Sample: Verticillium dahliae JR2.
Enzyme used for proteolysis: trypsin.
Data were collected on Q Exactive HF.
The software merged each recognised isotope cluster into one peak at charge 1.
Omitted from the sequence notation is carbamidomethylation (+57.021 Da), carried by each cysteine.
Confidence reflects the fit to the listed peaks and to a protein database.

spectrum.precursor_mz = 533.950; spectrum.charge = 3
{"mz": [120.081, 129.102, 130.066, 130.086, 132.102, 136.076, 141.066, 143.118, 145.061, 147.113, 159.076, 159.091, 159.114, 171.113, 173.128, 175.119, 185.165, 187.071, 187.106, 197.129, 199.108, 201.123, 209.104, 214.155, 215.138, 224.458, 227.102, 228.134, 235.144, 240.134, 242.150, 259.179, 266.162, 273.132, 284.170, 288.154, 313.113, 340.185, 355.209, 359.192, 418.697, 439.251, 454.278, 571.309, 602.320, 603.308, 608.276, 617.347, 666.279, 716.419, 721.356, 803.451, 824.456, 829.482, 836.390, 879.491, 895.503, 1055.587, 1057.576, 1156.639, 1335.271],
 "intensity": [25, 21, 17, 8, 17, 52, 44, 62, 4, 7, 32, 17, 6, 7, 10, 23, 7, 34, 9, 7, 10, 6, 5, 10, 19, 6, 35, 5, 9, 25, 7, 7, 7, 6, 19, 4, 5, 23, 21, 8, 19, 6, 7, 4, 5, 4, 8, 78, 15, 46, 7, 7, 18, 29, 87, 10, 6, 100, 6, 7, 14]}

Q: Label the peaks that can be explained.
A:
129.102: y1-H2O
130.086: y1-NH3
136.076: imm Y
147.113: y1
159.076: a2
187.071: b2
266.162: y2-H2O
284.170: y2
313.113: b4-H2O
340.185: internal-PEI
355.209: y3
359.192: internal-GSLT
454.278: y4
602.320: internal-PEIVY
617.347: y5
1055.587: y9
1156.639: y10

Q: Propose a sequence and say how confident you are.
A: ADGSLTPEIVYVAHK, 99%